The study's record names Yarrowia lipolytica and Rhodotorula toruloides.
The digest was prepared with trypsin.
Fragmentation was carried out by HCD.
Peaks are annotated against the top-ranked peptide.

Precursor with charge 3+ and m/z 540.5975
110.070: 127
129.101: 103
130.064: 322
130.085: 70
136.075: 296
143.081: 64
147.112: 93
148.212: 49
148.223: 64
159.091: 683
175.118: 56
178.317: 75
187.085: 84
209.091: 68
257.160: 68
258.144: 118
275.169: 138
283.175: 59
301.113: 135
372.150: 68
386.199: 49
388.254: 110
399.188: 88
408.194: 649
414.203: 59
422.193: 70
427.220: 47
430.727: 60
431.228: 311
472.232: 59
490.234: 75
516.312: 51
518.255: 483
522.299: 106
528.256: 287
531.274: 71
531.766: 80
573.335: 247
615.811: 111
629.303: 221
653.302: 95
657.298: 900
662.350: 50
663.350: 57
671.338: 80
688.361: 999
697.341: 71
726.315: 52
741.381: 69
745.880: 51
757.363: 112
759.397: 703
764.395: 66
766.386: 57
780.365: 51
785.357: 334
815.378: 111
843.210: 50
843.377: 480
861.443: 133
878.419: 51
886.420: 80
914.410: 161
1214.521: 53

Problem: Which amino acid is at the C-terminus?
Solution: Lysine (K).

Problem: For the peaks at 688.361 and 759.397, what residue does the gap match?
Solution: The peaks are 71.036 apart, matching alanine (A) with residue mass 71.037.

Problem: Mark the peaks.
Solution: y1-H2O 129.101 | y1-NH3 130.085 | Imm-Y 136.075 | y1 147.112 | Imm-W 159.091 | b2-H2O 209.091 | y2-H2O 257.160 | y2-NH3 258.144 | y2 275.169 | int. DGQ 301.113 | b3-H2O 372.150 | y3 388.254 | b6-H2O++ 422.193 | int. REW 472.232 | y4 516.312 | b4-H2O 528.256 | y5 573.335 | y10++ 615.811 | b5-H2O 657.298 | y6-NH3 671.338 | y6 688.361 | y11++ 697.341 | y7-H2O 741.381 | y12++ 745.880 | y7 759.397 | b6-H2O 843.377 | b7-H2O 914.410 | b10-H2O 1214.521

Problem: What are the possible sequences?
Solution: {"EPYREWADGQIQK": "99%"}